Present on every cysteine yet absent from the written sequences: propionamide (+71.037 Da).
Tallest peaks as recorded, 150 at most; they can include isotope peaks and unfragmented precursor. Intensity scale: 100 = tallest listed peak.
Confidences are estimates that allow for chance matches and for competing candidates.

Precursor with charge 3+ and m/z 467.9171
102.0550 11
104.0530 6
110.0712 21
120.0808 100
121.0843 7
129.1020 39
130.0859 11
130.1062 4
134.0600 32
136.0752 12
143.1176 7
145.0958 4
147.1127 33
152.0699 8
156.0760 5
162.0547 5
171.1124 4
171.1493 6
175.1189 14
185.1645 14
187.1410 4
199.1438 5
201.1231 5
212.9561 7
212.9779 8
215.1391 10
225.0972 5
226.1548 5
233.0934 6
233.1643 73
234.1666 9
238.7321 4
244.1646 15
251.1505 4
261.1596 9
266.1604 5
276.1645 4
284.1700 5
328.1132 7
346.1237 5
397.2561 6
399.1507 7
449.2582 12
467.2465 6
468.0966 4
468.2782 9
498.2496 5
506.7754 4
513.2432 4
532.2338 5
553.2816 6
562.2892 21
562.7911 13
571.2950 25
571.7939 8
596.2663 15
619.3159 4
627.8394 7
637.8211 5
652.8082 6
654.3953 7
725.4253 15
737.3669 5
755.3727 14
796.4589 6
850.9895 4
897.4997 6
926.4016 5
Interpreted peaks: 147.1127 is y1, 284.1700 is y2, 397.2561 is y3, 654.3953 is y5, 725.4253 is y6, 796.4589 is y7, 897.4997 is y8, 449.2582 is y8²⁺, 506.7754 is y9²⁺, 571.2950 is y10²⁺, 627.8394 is y11²⁺, 261.1596 is b2, 129.1020 is y1-H2O, 130.0859 is y1-NH3, 266.1604 is y2-H2O, 562.2892 is y10-H2O²⁺, 619.3159 is b11-H2O²⁺, 233.1643 is a2, 251.1505 is LH internal, 328.1132 is EDT-H2O internal, 346.1237 is EDT internal, 102.0550 is imm(E), 110.0712 is imm(H), 120.0808 is imm(F), 121.0843 is imm(F) iso1, 130.1062 is y1-H2O iso1, 234.1666 is a2 iso1, 562.7911 is y10-H2O²⁺ iso1, 571.7939 is y10²⁺ iso1
Candidate: FIEDTAAEKLHK - near certain
PTMs: none
Formula: C63H100N16O20
Monoisotopic mass: 1400.7300 Da
Precursor mass error: -0.4 ppm
Source protein: N-acyl-aliphatic-L-amino acid amidohydrolase (ACY1, F1MR63)
Residues: 227-238
Precursor neutral mass: 1400.729 Da
Order taken from the database: E8-K9

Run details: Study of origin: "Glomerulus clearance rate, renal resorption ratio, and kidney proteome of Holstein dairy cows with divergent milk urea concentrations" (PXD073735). Sample source (organism): Bos taurus. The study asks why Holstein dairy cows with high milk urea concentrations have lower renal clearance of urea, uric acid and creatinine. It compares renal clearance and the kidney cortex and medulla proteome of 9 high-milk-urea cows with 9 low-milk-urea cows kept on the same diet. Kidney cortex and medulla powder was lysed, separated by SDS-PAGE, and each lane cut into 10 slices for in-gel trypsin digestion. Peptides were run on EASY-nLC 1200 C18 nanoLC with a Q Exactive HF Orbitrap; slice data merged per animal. The sample: strain: German Holstein; material: kidney cortex and medulla; medium: total mixed ration, 15% crude protein. Cleavage enzyme: trypsin. Which instrument? Q Exactive HF.